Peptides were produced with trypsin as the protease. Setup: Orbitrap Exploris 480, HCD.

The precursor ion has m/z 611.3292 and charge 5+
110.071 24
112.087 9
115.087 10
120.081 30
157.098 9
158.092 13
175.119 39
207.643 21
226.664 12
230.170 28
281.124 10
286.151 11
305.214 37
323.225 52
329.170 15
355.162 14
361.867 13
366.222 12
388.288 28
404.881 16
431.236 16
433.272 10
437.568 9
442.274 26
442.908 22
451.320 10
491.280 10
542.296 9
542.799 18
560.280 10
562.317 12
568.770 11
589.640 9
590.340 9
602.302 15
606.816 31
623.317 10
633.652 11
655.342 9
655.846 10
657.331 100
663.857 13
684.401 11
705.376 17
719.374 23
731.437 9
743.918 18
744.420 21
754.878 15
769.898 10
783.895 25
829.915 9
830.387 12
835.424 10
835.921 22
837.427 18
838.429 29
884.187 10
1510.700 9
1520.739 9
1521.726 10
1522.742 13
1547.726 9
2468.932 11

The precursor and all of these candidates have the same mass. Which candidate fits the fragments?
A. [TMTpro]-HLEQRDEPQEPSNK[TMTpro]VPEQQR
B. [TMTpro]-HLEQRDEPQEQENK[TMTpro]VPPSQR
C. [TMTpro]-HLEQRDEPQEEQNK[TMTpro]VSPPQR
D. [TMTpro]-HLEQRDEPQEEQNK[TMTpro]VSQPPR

[TMTpro]-HLEQRDEPQEPSNK[TMTpro]VPEQQR, option A.

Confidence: 99%
Peak assignments: 110.071 imm. H | 112.087 imm. R-NH3 | 158.092 y1-NH3 | 175.119 y1 | 286.151 y2-NH3 | 305.214 whole tag | 329.170 y5²⁺ | 355.162 internal-EPQ | 361.867 b6³⁺ | 404.881 b7³⁺ | 431.236 y3 | 442.274 b1 | 542.296 b6²⁺ | 560.280 y4 | 606.816 b7²⁺ | 655.342 b8²⁺ | 655.846 b8²⁺ 13C | 657.331 y5 | 684.401 b3 | 719.374 b9²⁺ | 731.437 internal-PSNK[TMTpro] | 743.918 y10²⁺ | 744.420 y10²⁺ 13C | 783.895 b10²⁺